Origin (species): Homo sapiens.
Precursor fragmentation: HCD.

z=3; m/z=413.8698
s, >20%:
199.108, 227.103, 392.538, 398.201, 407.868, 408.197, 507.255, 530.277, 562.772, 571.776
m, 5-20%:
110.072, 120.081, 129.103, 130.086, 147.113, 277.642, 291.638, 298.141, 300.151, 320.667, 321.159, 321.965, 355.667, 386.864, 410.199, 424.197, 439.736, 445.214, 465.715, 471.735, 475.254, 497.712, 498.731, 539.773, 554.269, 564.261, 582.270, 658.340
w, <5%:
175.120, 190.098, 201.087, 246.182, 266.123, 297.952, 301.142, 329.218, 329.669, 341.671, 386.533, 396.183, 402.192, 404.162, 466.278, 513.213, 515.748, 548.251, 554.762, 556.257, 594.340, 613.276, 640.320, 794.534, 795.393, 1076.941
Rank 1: PEAFHQHM(+15.99)VK
How sure: high
Other possibilities: nothing close
Elemental formula: C55H82N16O15S
Mass error: +0.8 ppm
Intensity explained: 83%
Bonds covered: 9 of 9
Protein's organism: Homo sapiens
Precursor neutral mass: 1238.588 Da
Assigned peaks:
392.538 precursor-CH4SO+++
507.255 y8++
571.776 y9++
562.772 y9-H2O++
199.108 a2
530.277 y4
227.103 b2
408.197 precursor-NH3+++
407.868 precursor-H2O+++
398.201 y6++
129.103 y1-H2O
497.712 b8++
147.113 y1
355.667 b6++
110.072 imm(H)
582.270 b5
475.254 y8-CH4SO++
539.773 y9-CH4SO++
321.159 y5-NH3++
291.638 b5++
658.340 y5
554.269 a5
298.141 b3
130.086 y1-NH3
424.197 b7++
439.736 y7-CH4SO++
471.735 y7++
445.214 b4
120.081 imm(F)
564.261 b5-H2O
466.278 y4-CH4SO
246.182 y2
795.393 y6
594.340 y5-CH4SO
329.669 y5++
201.087 internal-EA
266.123 internal-HQ
329.218 y3-CH4SO